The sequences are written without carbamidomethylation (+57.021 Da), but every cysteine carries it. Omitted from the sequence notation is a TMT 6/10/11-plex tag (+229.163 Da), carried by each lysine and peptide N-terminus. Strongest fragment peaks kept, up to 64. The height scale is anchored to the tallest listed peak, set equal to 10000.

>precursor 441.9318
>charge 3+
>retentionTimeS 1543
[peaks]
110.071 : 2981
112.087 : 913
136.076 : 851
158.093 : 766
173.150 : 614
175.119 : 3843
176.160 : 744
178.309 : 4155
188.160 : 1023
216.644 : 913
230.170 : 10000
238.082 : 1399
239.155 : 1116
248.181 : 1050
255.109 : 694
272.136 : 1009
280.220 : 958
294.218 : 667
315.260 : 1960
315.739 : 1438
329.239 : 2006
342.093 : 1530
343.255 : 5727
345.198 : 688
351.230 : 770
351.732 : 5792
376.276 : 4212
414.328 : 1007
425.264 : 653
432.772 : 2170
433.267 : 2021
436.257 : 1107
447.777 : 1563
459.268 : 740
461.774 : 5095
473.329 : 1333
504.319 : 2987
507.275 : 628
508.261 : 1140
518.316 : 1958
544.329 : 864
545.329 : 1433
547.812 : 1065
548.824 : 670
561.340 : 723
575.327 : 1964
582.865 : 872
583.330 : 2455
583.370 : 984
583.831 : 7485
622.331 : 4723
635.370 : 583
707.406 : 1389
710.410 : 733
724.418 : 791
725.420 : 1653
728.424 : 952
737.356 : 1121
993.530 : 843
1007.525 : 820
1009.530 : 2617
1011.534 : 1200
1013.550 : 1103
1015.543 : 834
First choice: KDYGINR - 0.99
Theoretical neutral mass: 1322.7712 Da | Intensity explained: 34% | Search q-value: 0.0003 | Precursor neutral mass: 1322.774 Da | Residues the ladder does not order: none
Labelled peaks:
175.119	y1
459.268	y4
622.331	y5
737.356	y6
294.218	b1++
351.732	b2++
433.267	b3++
461.774	b4++
518.316	b5++
158.093	y1-NH3
272.136	y2-NH3
436.257	precursor-NH3+++
112.087	immonium R-NH3
136.076	immonium Y
230.170	intact tag

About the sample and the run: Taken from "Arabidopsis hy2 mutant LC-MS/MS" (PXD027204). Taxonomy: Arabidopsis thaliana. The sample: strain: Col-4; material: seedlings; genotype: wild type; medium: half-strength Murashige and Skoog, 1% sucrose, agar; fraction: 5. Enzymatic digestion was performed using trypsin. Instrument and fragmentation method: Orbitrap Fusion Lumos, HCD.